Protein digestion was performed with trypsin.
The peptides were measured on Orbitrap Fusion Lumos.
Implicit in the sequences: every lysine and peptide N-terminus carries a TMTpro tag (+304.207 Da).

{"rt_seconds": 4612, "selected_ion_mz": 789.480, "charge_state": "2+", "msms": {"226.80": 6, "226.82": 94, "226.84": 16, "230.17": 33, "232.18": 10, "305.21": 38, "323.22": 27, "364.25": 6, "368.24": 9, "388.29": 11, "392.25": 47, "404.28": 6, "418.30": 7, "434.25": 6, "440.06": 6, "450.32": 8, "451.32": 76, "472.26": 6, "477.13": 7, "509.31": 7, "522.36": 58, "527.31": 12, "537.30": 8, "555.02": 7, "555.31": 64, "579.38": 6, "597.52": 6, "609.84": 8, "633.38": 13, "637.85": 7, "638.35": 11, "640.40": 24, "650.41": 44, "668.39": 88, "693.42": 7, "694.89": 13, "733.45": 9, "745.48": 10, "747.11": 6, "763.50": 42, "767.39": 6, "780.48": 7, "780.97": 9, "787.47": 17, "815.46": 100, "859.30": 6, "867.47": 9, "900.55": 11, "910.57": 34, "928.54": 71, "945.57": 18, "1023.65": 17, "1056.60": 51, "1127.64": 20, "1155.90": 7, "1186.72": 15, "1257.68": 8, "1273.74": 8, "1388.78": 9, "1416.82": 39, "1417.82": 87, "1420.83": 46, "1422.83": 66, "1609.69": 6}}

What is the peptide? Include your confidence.
SYLFLQAK
Assignment confidence: 99%
Other candidates: none found

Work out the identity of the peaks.
tag ion 305.21; a1 364.25; b1 392.25; y1 451.32; y2 522.36; a2 527.31; b2-H2O 537.30; b2 555.31; y3-NH3 633.38; a3 640.40; y3 650.41; b3 668.39; y4-H2O 745.48; y4 763.50; precursor-H2O++ 780.48; precursor-NH3++ 780.97; a4 787.47; b4 815.46; a5 900.55; y5 910.57; b5 928.54; y6 1023.65; b6 1056.60; b7 1127.64; y7 1186.72